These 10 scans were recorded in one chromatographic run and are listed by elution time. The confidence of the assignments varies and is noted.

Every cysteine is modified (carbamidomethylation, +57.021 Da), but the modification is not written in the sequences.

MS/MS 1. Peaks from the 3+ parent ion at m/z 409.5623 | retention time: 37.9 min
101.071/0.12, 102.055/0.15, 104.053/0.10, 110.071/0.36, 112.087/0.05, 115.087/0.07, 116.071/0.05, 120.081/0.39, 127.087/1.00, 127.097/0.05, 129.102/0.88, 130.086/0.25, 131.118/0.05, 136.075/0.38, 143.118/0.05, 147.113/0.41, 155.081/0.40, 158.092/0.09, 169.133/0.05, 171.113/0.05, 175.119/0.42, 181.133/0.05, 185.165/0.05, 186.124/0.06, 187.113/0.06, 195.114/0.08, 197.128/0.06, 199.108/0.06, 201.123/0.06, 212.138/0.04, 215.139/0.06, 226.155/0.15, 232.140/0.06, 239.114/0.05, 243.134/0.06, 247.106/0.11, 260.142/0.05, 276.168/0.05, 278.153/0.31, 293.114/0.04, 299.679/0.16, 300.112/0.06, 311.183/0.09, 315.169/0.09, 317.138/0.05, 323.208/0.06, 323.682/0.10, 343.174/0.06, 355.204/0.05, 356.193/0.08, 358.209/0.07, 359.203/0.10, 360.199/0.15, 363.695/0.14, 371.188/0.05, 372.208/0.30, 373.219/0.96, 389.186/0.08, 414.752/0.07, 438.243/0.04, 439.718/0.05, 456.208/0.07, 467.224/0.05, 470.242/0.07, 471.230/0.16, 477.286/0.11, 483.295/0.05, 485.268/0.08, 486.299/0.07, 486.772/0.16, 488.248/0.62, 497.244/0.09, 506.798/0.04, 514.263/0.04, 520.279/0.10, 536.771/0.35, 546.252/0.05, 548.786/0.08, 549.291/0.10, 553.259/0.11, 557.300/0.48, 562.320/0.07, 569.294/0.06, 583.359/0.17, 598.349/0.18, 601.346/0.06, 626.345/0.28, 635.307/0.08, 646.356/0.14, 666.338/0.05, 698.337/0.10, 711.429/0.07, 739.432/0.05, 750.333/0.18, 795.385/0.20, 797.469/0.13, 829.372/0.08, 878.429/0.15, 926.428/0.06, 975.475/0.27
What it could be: unassigned
Some peaks fit a peptide that may have been co-isolated: GPPPKDDMELK, charge 3, m/z 409.54; its peaks: 147.113 [y(1)] | 155.081 [b(2)] | 477.286 [b(5)] | 520.279 [y(4)] | 635.307 [y(5)] | 750.333 [y(6)] | 878.429 [y(7)] | 975.475 [y(8)]

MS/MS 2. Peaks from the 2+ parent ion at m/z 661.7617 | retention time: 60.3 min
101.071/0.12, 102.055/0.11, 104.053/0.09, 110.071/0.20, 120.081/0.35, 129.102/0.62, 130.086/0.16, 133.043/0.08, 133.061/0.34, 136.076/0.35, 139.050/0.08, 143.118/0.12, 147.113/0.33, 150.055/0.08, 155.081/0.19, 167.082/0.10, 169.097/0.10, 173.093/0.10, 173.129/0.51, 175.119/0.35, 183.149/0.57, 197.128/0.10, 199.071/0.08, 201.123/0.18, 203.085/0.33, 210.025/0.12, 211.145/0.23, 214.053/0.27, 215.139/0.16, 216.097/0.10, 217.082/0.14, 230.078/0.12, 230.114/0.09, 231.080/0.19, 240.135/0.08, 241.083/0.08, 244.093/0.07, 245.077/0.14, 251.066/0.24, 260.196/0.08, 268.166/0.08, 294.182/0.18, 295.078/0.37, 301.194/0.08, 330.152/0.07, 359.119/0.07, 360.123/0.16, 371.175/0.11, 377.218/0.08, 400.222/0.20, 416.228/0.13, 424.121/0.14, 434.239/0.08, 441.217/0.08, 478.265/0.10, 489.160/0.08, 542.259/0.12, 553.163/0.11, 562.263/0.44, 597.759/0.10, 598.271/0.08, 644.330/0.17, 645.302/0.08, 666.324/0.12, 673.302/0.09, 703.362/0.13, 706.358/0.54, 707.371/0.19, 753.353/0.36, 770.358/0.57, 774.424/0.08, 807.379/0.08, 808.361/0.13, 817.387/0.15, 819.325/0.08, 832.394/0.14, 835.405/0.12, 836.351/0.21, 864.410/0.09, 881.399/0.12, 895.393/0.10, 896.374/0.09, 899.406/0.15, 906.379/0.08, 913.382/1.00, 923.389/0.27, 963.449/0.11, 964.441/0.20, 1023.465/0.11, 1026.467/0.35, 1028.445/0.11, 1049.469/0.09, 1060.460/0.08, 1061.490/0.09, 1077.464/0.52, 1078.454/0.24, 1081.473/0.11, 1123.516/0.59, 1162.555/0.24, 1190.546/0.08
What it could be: unknown
Some peaks fit a peptide that may have been co-isolated: TVPLCSAQYER, charge 2, m/z 662.32; its peaks: 175.119 [y(1)] | 201.123 [b(2)] | 666.324 [y(5)] | 753.353 [y(6)] | 913.382 [y(7)] | 1026.467 [y(8)] | 1123.516 [y(9)]

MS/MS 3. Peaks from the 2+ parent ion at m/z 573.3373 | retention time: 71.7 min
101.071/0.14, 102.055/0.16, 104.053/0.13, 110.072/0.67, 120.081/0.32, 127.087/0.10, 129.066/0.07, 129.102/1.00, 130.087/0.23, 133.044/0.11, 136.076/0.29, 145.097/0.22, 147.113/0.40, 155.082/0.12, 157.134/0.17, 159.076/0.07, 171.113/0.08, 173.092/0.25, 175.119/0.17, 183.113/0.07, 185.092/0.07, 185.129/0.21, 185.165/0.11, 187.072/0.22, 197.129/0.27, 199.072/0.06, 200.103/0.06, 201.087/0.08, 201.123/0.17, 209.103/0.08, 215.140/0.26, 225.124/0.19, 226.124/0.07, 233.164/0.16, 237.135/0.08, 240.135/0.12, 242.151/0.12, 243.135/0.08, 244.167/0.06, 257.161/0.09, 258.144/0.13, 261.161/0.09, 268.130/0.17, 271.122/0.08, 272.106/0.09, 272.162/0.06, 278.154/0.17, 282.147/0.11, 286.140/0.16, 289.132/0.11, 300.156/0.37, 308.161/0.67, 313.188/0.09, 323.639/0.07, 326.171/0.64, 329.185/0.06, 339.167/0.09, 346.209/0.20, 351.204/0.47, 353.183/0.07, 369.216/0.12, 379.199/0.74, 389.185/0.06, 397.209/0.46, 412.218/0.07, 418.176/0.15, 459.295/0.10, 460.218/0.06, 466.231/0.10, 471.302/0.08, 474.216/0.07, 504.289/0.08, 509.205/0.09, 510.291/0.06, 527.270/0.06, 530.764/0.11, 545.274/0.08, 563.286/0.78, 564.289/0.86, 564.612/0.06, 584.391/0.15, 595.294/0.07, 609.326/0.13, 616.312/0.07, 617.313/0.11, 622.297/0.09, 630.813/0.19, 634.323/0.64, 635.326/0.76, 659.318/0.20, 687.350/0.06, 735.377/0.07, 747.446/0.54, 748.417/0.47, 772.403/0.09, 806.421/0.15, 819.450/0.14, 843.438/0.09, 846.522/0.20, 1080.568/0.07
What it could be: {"DALVYLARPK": "probable, 90%"}
Peak labels: 129.102 [y(1)-H2O] | 130.087 [y(1)-NH3] | 136.076 [Y immonium] | 147.113 [y(1)] | 159.076 [a(2)] | 187.072 [b(2)] | 244.167 [y(2)] | 272.162 [a(3)] | 282.147 [b(3)-H2O] | 300.156 [b(3)] | 471.302 [y(4)] | 584.391 [y(5)] | 747.446 [y(6)] | 846.522 [y(7)]

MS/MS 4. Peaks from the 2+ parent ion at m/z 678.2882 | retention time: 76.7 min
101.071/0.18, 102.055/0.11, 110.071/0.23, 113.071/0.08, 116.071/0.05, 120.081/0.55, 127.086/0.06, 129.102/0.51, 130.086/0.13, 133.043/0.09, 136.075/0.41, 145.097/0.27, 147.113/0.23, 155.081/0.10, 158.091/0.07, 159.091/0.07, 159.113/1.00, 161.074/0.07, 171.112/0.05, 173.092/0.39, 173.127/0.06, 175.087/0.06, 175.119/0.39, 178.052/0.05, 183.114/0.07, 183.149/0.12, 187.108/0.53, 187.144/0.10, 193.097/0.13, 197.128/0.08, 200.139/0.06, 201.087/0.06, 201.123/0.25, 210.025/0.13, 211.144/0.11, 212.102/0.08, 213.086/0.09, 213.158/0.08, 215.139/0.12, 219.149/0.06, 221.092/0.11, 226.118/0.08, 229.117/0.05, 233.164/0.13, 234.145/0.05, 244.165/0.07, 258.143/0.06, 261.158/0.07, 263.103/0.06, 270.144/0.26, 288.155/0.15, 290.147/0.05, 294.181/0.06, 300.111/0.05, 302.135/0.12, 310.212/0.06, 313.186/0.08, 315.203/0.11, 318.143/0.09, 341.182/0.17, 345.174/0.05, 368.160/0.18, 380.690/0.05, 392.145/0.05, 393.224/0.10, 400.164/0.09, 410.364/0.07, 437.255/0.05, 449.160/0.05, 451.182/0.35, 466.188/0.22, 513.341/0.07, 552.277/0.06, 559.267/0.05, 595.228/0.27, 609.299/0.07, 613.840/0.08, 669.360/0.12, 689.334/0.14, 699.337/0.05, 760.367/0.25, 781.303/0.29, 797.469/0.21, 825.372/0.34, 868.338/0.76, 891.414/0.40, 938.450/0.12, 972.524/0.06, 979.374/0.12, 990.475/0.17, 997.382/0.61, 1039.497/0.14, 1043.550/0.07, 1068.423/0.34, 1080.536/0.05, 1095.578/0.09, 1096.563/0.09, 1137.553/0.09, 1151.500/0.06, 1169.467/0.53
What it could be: unknown

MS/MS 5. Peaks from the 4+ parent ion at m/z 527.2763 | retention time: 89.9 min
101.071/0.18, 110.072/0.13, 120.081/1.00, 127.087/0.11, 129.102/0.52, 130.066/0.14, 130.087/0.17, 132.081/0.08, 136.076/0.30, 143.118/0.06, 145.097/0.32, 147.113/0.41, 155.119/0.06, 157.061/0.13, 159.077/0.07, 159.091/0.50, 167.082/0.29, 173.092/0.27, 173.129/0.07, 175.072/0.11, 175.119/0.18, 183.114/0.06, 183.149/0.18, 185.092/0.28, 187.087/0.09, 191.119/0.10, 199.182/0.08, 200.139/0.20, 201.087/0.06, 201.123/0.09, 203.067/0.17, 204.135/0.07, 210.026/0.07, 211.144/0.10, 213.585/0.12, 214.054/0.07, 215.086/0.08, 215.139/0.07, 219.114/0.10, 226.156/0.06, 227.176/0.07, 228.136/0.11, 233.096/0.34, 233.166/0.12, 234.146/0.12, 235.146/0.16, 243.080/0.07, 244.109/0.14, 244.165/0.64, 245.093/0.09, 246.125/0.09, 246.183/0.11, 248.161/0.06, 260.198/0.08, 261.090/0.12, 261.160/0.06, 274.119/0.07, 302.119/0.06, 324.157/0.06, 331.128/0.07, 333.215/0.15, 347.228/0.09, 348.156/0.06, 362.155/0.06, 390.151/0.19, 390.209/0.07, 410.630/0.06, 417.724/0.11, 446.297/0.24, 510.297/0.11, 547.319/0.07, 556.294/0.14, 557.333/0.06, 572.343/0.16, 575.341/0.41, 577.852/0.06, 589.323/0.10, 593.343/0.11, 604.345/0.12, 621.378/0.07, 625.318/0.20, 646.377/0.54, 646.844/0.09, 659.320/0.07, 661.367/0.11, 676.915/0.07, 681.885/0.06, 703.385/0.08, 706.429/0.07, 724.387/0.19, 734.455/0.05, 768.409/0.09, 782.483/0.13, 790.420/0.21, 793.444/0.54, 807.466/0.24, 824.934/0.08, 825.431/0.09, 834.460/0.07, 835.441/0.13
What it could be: {"TAVWGWLDSQKETTDKIK": "probable, 90%"}
Peak labels: 101.071 [Q immonium] | 129.102 [y(1)-H2O] | 130.087 [y(1)-NH3] | 145.097 [a(2)] | 147.113 [y(1)] | 159.091 [W immonium] | 173.092 [b(2)] | 244.165 [a(3)] | 260.198 [y(2)] | 417.724 [y(7)^2] | 589.323 [y(10)^2] | 646.844 [y(11)^2] | 703.385 [y(12)^2] | 824.934 [y(14)^2] | 825.431 [y(14)^2+i] | 834.460 [y(7)]

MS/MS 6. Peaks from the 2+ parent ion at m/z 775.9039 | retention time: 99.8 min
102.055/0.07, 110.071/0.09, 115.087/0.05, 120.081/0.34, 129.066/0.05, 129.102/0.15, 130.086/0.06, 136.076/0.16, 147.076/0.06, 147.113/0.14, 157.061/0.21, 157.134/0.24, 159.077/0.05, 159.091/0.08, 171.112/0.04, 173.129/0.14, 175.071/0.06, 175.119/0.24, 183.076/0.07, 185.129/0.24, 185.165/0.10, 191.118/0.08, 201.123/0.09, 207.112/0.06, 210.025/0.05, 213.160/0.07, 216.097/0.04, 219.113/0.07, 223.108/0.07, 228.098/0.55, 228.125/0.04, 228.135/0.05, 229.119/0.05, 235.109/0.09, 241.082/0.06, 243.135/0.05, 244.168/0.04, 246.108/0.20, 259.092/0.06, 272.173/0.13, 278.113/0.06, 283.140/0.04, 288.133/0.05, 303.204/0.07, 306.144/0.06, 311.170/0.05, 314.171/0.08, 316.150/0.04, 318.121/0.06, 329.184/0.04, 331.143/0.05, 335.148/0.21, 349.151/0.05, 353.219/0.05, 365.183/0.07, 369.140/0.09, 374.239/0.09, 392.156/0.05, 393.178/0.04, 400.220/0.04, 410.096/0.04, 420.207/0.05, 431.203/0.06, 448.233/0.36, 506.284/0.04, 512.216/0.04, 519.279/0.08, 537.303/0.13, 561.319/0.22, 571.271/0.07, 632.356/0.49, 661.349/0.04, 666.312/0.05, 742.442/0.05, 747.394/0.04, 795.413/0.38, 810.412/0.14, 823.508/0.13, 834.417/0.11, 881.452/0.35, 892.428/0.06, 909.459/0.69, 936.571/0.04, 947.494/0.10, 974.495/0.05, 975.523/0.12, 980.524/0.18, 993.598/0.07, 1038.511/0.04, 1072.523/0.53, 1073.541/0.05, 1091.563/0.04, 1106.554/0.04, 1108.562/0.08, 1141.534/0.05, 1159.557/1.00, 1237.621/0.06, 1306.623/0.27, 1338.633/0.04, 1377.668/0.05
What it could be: {"ALEEQVACIYAGVK": "probable, 90%"}
Peak labels: 102.055 [E immonium] | 129.102 [y(1)-H2O] | 130.086 [y(1)-NH3] | 136.076 [Y immonium] | 147.113 [y(1)] | 157.134 [a(2)] | 185.129 [b(2)] | 228.135 [int. AGV] | 303.204 [y(3)] | 314.171 [b(3)] | 331.143 [int. VAC] | 374.239 [y(4)] | 537.303 [y(5)] | 571.271 [b(5)] | 810.412 [y(7)] | 881.452 [y(8)] | 980.524 [y(9)] | 1091.563 [y(10)-NH3] | 1159.557 [b(10)-H2O] | 1237.621 [y(11)]
Probable co-eluting peptide: SSAFSYNYAIICR, charge 2, m/z 776.37; its peaks: 175.071 [b(2)] | 175.119 [y(1)] | 246.108 [b(3)] | 335.148 [y(2)] | 393.178 [b(4)] | 448.233 [y(3)] | 561.319 [y(4)] | 632.356 [y(5)] | 795.413 [y(6)] | 909.459 [y(7)] | 1072.523 [y(8)] | 1306.623 [y(10)] | 1377.668 [y(11)]

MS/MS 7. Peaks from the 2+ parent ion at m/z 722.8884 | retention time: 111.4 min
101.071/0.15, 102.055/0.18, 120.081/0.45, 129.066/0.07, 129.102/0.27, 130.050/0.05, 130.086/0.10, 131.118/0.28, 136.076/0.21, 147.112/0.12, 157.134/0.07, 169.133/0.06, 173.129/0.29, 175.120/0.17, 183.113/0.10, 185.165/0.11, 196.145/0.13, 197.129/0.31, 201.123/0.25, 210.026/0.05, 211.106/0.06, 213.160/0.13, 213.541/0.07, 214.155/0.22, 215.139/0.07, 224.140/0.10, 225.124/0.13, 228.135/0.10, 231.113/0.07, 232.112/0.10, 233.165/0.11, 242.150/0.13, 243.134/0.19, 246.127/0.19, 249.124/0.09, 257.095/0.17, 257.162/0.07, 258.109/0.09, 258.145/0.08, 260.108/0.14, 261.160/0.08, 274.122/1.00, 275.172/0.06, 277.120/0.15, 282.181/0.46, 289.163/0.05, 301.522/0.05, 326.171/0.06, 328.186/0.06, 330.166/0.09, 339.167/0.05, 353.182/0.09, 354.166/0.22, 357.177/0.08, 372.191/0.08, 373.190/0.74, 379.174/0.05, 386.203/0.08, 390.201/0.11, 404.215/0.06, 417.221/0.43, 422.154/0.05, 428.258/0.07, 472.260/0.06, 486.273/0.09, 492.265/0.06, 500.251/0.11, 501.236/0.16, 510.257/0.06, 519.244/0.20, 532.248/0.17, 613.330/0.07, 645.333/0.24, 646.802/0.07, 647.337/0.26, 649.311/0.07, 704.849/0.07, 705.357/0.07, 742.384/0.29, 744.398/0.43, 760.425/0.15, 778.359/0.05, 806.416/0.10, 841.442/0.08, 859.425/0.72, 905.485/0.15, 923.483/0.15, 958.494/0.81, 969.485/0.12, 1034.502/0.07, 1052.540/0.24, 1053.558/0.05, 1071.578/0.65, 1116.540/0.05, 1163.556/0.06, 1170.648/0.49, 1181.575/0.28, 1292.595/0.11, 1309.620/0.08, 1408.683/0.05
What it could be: unknown
Some peaks fit a peptide that may have been co-isolated: QLEFLEVQEEYIKDEQK, charge 3, m/z 723.36; its peaks: 147.112 [y(1)] | 242.150 [b(2)] | 275.172 [y(2)] | 404.215 [y(3)] | 519.244 [y(4)] | 647.337 [y(5)] | 760.425 [y(6)] | 923.483 [y(7)] | 1181.575 [y(9)] | 1309.620 [y(10)]

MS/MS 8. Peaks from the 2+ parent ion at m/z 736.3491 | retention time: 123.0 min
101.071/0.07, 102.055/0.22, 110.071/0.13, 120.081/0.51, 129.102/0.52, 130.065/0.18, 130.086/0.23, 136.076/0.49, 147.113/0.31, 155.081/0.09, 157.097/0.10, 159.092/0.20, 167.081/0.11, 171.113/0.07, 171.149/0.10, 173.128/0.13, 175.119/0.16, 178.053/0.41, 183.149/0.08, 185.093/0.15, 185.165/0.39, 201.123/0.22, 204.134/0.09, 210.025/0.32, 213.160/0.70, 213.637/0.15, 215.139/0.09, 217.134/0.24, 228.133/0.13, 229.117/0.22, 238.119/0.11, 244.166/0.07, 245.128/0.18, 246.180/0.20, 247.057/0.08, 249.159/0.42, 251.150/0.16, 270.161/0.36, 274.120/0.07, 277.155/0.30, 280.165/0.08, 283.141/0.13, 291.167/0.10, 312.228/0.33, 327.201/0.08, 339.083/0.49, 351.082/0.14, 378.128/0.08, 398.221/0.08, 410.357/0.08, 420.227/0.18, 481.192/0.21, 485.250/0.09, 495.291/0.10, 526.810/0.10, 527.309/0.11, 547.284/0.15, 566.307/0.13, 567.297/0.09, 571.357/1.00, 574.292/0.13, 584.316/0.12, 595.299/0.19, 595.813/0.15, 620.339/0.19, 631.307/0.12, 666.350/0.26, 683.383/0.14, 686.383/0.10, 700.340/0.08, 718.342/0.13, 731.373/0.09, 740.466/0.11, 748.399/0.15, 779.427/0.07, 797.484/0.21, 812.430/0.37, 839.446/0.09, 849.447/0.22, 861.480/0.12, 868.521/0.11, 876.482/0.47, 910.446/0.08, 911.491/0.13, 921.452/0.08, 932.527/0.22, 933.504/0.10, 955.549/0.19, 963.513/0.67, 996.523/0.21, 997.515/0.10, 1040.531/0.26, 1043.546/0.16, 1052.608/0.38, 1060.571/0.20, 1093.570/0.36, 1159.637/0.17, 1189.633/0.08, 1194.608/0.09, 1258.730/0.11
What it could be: unassigned
Some peaks fit a peptide that may have been co-isolated: YLTPFYDPSVLR, charge 2, m/z 735.89; its peaks: 175.119 [y(1)] | 277.155 [b(2)] | 571.357 [y(5)] | 686.383 [y(6)] | 849.447 [y(7)] | 1093.570 [y(9)] | 1194.608 [y(10)]

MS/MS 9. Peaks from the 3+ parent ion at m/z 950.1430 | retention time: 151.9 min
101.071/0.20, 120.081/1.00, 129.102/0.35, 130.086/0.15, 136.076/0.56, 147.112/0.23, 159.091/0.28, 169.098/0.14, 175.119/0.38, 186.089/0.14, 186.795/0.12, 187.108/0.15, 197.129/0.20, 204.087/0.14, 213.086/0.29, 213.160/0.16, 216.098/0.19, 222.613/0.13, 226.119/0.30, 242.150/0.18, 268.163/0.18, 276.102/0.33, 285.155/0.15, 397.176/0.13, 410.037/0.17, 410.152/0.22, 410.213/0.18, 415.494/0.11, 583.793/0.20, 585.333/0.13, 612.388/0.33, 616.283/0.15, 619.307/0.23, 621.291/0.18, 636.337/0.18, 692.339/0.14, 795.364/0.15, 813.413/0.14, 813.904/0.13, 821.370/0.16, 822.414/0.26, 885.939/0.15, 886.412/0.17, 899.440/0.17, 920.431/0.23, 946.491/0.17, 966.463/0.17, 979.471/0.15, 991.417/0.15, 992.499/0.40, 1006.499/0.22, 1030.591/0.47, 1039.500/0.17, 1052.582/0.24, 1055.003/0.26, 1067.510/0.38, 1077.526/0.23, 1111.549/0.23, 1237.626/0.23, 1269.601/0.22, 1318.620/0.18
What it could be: unassigned

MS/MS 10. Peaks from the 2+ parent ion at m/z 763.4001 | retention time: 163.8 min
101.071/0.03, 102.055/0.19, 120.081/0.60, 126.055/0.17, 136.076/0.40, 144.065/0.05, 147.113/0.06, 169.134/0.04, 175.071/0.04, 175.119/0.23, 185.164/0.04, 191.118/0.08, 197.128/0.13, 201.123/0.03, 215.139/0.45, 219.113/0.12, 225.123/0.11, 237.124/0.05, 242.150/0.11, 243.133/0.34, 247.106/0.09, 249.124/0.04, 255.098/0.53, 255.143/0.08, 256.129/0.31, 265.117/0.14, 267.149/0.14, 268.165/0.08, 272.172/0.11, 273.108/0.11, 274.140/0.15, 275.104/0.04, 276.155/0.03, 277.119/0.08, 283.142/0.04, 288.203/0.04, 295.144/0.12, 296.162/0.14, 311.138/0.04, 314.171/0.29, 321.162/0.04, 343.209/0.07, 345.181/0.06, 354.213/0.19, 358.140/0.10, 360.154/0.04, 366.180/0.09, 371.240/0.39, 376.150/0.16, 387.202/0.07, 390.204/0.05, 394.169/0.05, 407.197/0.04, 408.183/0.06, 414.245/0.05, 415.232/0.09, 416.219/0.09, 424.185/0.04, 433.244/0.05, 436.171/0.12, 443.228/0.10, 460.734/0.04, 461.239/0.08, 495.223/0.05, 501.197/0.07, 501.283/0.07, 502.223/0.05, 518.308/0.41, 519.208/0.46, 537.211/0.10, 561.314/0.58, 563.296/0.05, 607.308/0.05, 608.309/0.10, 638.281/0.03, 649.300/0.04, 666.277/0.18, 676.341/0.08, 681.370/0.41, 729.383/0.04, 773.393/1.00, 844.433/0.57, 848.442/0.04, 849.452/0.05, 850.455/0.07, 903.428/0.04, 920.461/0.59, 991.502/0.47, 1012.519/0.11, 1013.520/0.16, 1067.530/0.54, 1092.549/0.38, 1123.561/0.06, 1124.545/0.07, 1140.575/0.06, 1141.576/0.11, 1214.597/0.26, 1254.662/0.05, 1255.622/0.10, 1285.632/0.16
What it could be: none found

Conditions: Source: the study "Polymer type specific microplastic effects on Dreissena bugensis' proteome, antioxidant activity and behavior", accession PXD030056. The sample comes from Dreissena rostriformis bugensis. Recorded for this sample: material: digestive gland. Proteins were proteolysed with trypsin. The spectra were recorded on Q Exactive HF-X.